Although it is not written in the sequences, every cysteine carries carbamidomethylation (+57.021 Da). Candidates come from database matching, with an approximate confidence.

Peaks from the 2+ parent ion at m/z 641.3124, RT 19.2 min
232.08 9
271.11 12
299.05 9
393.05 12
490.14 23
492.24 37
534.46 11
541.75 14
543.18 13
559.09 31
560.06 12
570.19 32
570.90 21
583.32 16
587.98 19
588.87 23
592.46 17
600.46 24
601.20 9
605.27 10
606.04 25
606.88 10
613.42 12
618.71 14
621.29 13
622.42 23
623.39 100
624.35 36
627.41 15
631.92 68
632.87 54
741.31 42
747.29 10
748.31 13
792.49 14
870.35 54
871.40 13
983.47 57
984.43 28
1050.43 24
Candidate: AAGVLENHEEGR, 99%
Formula: C52H84N18O20
Explained intensity: 49%
Cleavages seen: 9 of 11
Measured neutral mass: 1280.610 Da
Interpreted peaks:
- y2 +GR, 232.08
- y4 +EE, 490.14
- y5 +H, 627.41
- y6 +N, 741.31
- y7 +E, 870.35
- y8 +L, 983.47
- y8^2, 492.24
- y9^2 +V, 541.75
- y10^2 +G, 570.19
- y11^2 +A, 606.04
- b4, 299.05
- b8, 792.49
- b10 +EE, 1050.43
- a4, 271.11
- precursor-18^2, 631.92
- y7+i, 871.40
- y8+i, 984.43

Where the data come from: The proteins had been digested by trypsin. Fragmentation | CID. Expect fragment mass errors of up to 0.5 m/z.